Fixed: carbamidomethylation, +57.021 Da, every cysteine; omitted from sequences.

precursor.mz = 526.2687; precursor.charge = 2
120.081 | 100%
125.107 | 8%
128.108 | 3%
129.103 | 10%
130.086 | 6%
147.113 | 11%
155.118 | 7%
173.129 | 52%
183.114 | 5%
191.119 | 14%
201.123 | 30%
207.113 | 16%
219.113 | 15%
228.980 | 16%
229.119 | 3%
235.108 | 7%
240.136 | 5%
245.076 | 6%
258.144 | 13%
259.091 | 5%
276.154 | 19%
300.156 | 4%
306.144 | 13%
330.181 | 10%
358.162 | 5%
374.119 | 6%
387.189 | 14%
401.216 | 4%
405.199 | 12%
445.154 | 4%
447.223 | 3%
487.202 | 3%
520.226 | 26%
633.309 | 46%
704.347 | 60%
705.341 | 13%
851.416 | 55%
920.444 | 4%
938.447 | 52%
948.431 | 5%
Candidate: LSFALDEEK [firm, 99%]
Mods: none
Molecular formula: C47H74N10O17
Precursor error: -0.5 ppm
Share of listed intensity explained: 91%
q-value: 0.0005
Stretches of unproven order: none
Peaks accounted for: Imm-F 120.081, y1-H2O 129.103, y1-NH3 130.086, y1 147.113, a2 173.129, b2-H2O 183.114, int(FA-CO) 191.119, b2 201.123, int(SF-CO) 207.113, int(FA) 219.113, int(LD) 229.119, int(SF) 235.108, int(DE) 245.076, y2-H2O 258.144, int(EE) 259.091, y2 276.154, int(ALD) 300.156, int(SFA) 306.144, b3-H2O 330.181, int(LDE) 358.162, int(DEE) 374.119, y3-H2O 387.189, b4-H2O 401.216, y3 405.199, int(FALD) 447.223, int(LDEE) 487.202, y4 520.226, y5 633.309, y6 704.347, y7 851.416, y8-H2O 920.444, y8 938.447

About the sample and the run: The sample: organism: Metallosphaera javensis; material: whole cells; treatment: none (host monoculture). Digestion: trypsin. Fragment spectra were generated by HCD and measured on Orbitrap Exploris 480.